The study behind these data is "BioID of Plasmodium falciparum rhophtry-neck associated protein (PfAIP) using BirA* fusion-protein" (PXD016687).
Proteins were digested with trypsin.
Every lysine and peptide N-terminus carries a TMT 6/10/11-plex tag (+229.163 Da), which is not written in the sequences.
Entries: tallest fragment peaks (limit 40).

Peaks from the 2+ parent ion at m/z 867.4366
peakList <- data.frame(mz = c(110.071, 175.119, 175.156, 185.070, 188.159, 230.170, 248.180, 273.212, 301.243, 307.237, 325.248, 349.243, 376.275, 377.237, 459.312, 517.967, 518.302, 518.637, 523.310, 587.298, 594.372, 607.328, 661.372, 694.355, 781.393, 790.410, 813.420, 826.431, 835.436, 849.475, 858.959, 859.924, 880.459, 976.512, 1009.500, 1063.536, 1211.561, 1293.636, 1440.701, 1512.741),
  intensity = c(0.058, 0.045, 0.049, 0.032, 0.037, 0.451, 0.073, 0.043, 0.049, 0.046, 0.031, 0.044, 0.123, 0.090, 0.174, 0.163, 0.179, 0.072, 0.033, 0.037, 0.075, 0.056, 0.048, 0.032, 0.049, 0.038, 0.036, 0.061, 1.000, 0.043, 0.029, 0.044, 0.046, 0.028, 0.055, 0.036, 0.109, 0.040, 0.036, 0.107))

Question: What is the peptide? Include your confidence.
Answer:
  FTESSVQ(deam)SDM(ox)K [high]

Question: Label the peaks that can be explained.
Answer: 230.170 is cleaved tag | 349.243 is a1 | 376.275 is y1 | 377.237 is b1 | 459.312 is y2-64 | 523.310 is y2 | 607.328 is b3 | 661.372 is y4-64 | 694.355 is b4 | 781.393 is b5 | 790.410 is y5-64 | 835.436 is parent-64^2 | 880.459 is b6 | 976.512 is y7-64 | 1009.500 is b7 | 1211.561 is b9 | 1293.636 is y10-64

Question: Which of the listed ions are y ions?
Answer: y1 and y2.

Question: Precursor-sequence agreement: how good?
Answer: Calc. m/z 867.4370, error -0.5 ppm.

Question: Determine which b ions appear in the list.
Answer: b1, b3, b4, b5, b6, b7 and b9.